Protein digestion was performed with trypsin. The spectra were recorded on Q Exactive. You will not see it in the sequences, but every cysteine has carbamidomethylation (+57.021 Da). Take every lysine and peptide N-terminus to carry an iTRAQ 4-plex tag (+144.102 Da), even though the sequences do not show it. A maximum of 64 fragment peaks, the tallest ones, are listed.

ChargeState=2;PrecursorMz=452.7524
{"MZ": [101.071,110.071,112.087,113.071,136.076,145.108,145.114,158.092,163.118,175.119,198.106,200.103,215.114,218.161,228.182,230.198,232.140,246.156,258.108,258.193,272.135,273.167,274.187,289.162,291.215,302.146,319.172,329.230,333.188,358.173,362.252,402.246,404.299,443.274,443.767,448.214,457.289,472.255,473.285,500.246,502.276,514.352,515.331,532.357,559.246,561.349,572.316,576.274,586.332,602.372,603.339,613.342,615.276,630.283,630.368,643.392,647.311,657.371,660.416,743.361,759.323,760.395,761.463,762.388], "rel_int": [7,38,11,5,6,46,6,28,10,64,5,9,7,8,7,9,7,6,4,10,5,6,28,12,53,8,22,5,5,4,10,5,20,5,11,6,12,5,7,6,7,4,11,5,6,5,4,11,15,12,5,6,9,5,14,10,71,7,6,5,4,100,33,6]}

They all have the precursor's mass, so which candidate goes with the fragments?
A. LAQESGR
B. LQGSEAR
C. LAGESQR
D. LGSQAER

A

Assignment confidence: 0.99
Matched peaks:
y6 647.311
y1 175.119
tag ion 145.108
y1-NH3 158.092
y3 319.172
b4 586.332
b3 457.289
y5 576.274
imm. R-NH3 112.087
b1 258.193
a1 230.198
y3-NH3 302.146
y2 232.140
y2-NH3 215.114
imm. Q 101.071
y4 448.214
y5-NH3 559.246
b2 329.230
y6-NH3 630.283